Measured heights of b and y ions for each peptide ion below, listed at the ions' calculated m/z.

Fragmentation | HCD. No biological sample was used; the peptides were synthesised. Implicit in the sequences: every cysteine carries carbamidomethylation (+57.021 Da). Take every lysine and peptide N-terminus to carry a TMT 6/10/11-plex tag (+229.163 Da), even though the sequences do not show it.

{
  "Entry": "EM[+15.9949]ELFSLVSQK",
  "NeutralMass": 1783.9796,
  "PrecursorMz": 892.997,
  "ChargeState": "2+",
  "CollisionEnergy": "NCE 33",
  "MZ": [359.213, 376.276, 504.334, 506.248, 591.366, 635.291, 690.435, 803.519, 890.551, 895.443, 982.475, 1037.619, 1095.559, 1150.703, 1194.628, 1279.746, 1281.660, 1426.781],
  "relInt": [51, 64, 33, 8, 100, 26, 45, 24, 51, 21, 11, 33, 14, 18, 14, 8, 4, 4],
  "annotation": ["b(1)", "y(1)", "y(2)", "b(2)", "y(3)", "b(3)", "y(4)", "y(5)", "y(6)", "b(5)", "b(6)", "y(7)", "b(7)", "y(8)", "b(8)", "y(9)", "b(9)", "y(10)"]
}

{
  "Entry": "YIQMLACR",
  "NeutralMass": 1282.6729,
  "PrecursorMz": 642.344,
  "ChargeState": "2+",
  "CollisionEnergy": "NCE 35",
  "MZ": [175.119, 335.150, 393.234, 406.187, 506.318, 519.271, 634.376, 650.311, 765.417, 778.370, 878.501, 891.454, 949.538, 1109.568],
  "relInt": [73, 7, 61, 11, 40, 11, 100, 15, 79, 30, 44, 43, 26, 17],
  "annotation": ["y(1)", "y(2)", "b(1)", "y(3)", "b(2)", "y(4)", "b(3)", "y(5)", "b(4)", "y(6)", "b(5)", "y(7)", "b(6)", "b(7)"]
}

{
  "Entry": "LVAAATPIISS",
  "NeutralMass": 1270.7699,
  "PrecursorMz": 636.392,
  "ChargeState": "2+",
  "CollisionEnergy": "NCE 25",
  "MZ": [193.082, 306.166, 343.254, 442.323, 513.360, 516.303, 617.350, 655.434, 756.482, 966.619, 1079.703],
  "relInt": [20, 16, 1, 2, 4, 26, 3, 21, 100, 68, 10],
  "annotation": ["y(2)", "y(3)", "b(1)", "b(2)", "b(3)", "y(5)", "y(6)", "b(5)", "b(6)", "b(8)", "b(9)"]
}

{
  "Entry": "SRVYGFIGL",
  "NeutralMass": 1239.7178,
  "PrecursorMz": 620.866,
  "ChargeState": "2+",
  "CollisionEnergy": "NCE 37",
  "MZ": [132.102, 189.123, 302.207, 317.202, 368.221, 396.732, 470.266, 473.303, 526.808, 555.319, 572.372, 735.435, 792.457, 924.530, 939.525, 1052.609, 1109.630],
  "relInt": [22, 45, 9, 3, 8, 26, 100, 7, 57, 51, 3, 4, 16, 1, 55, 9, 8],
  "annotation": ["y(1)", "y(2)", "y(3)", "b(1)", "b(4)++", "b(5)++", "b(6)++", "b(2)", "b(7)++", "b(8)++", "b(3)", "b(4)", "b(5)", "y(8)", "b(6)", "b(7)", "b(8)"]
}

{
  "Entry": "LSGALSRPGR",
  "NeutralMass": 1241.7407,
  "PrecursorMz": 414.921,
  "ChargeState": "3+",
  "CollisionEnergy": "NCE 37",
  "MZ": [165.100, 175.119, 232.140, 286.667, 329.193, 343.254, 378.727, 407.238, 430.286, 450.754, 457.785, 485.294, 487.308, 558.345, 572.326, 671.429, 685.410, 758.461, 813.469, 900.501],
  "relInt": [7, 78, 5, 3, 68, 16, 4, 5, 12, 33, 8, 3, 76, 100, 9, 17, 5, 6, 5, 12],
  "annotation": ["y(3)++", "y(1)", "y(2)", "y(5)++", "y(3)", "b(1)", "y(7)++", "y(8)++", "b(2)", "y(9)++", "b(7)++", "y(4)", "b(3)", "b(4)", "y(5)", "b(5)", "y(6)", "b(6)", "y(8)", "y(9)"]
}

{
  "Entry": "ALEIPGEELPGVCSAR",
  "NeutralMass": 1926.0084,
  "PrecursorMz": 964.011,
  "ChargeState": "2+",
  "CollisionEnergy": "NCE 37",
  "MZ": [175.119, 246.156, 301.207, 333.188, 414.291, 493.219, 543.334, 592.287, 649.309, 656.418, 746.361, 810.492, 859.445, 939.535, 988.488, 1068.578, 1117.531, 1174.552, 1181.661, 1271.605, 1384.689, 1513.732, 1626.816],
  "relInt": [9, 2, 28, 3, 21, 3, 100, 2, 2, 35, 15, 1, 13, 3, 7, 7, 1, 5, 5, 55, 9, 5, 4],
  "annotation": ["y(1)", "y(2)", "b(1)", "y(3)", "b(2)", "y(4)", "b(3)", "y(5)", "y(6)", "b(4)", "y(7)", "b(6)", "y(8)", "b(7)", "y(9)", "b(8)", "y(10)", "y(11)", "b(9)", "y(12)", "y(13)", "y(14)", "y(15)"]
}

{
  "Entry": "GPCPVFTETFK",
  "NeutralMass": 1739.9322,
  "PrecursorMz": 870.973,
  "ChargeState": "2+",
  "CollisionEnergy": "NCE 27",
  "MZ": [287.192, 376.276, 384.244, 523.344, 544.275, 599.339, 624.392, 641.328, 679.355, 727.881, 740.396, 753.434, 854.482, 887.465, 988.512, 1001.551, 1100.619, 1117.555, 1197.672, 1218.603, 1357.702, 1365.671, 1454.755],
  "relInt": [95, 97, 9, 45, 100, 9, 67, 3, 4, 43, 63, 23, 54, 36, 13, 47, 6, 27, 49, 11, 4, 11, 14],
  "annotation": ["b(1)", "y(1)", "b(2)", "y(2)", "b(3)", "y(8)++", "y(3)", "b(4)", "y(9)++", "y(10)++", "b(5)", "y(4)", "y(5)", "b(6)", "b(7)", "y(6)", "y(7)", "b(8)", "y(8)", "b(9)", "y(9)", "b(10)", "y(10)"]
}

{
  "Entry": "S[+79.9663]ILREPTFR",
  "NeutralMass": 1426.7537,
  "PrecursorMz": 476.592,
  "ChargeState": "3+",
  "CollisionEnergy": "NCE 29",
  "MZ": [175.119, 260.648, 322.187, 390.223, 397.169, 403.219, 423.235, 454.744, 459.761, 516.303, 520.288, 553.794, 623.337, 627.328, 649.330],
  "relInt": [46, 16, 8, 84, 31, 60, 8, 55, 40, 54, 100, 16, 16, 24, 46],
  "annotation": ["y(1)", "y(4)++", "y(2)", "b(4)++", "b(1)", "y(6)++", "y(3)", "b(5)++", "y(7)++", "y(8)++", "y(4)", "b(7)++", "b(3)", "b(8)++", "y(5)"]
}

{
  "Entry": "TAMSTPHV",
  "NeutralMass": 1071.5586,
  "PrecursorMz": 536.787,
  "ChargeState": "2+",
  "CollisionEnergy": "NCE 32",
  "MZ": [118.086, 255.145, 331.218, 352.198, 402.255, 453.246, 478.247, 533.295, 620.328, 721.375, 818.428],
  "relInt": [2, 27, 3, 58, 10, 2, 46, 13, 24, 100, 2],
  "annotation": ["y(1)", "y(2)", "b(1)", "y(3)", "b(2)", "y(4)", "b(7)++", "b(3)", "b(4)", "b(5)", "b(6)"]
}

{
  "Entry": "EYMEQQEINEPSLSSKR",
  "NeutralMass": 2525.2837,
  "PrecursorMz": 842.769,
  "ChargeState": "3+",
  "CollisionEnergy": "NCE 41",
  "MZ": [175.119, 266.692, 359.213, 410.266, 502.309, 522.276, 566.830, 619.409, 623.851, 653.317, 680.393, 706.441, 744.915, 782.359, 819.525, 906.557, 910.418, 1003.610, 1038.476, 1084.546, 1132.652, 1167.519, 1176.593, 1246.695, 1280.603, 1359.779, 1394.646, 1488.822, 1523.689, 1616.880],
  "relInt": [18, 1, 44, 4, 39, 64, 4, 4, 4, 87, 5, 9, 2, 100, 5, 10, 64, 81, 32, 2, 12, 38, 2, 23, 8, 9, 4, 6, 2, 3],
  "annotation": ["y(1)", "y(2)++", "b(1)", "y(5)++", "y(7)++", "b(2)", "y(8)++", "y(3)", "y(9)++", "b(3)", "y(10)++", "y(4)", "y(11)++", "b(4)", "y(5)", "y(6)", "b(5)", "y(7)", "b(6)", "y(16)++", "y(8)", "b(7)", "b(16)++", "y(9)", "b(8)", "y(10)", "b(9)", "y(11)", "b(10)", "y(12)"]
}

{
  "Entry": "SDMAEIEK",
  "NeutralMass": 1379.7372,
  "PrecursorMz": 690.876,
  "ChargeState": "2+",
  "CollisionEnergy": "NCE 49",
  "MZ": [317.202, 376.276, 432.229, 505.318, 563.270, 618.402, 634.307, 747.445, 763.349, 818.482, 876.433, 949.523, 1005.476],
  "relInt": [17, 28, 100, 12, 30, 7, 23, 2, 24, 1, 2, 1, 1],
  "annotation": ["b(1)", "y(1)", "b(2)", "y(2)", "b(3)", "y(3)", "b(4)", "y(4)", "b(5)", "y(5)", "b(6)", "y(6)", "b(7)"]
}

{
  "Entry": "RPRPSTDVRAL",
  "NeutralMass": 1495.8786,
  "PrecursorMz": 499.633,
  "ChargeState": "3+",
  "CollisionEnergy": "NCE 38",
  "MZ": [132.102, 193.639, 203.139, 320.216, 386.271, 412.259, 429.738, 458.309, 462.782, 520.296, 556.315, 569.830, 573.336, 674.383, 761.415, 858.468],
  "relInt": [6, 1, 5, 11, 5, 2, 3, 89, 3, 100, 10, 6, 4, 3, 4, 12],
  "annotation": ["y(1)", "b(1)++", "y(2)", "b(3)++", "b(1)", "b(5)++", "y(8)++", "y(4)", "b(6)++", "b(7)++", "y(10)++", "b(8)++", "y(5)", "y(6)", "y(7)", "y(8)"]
}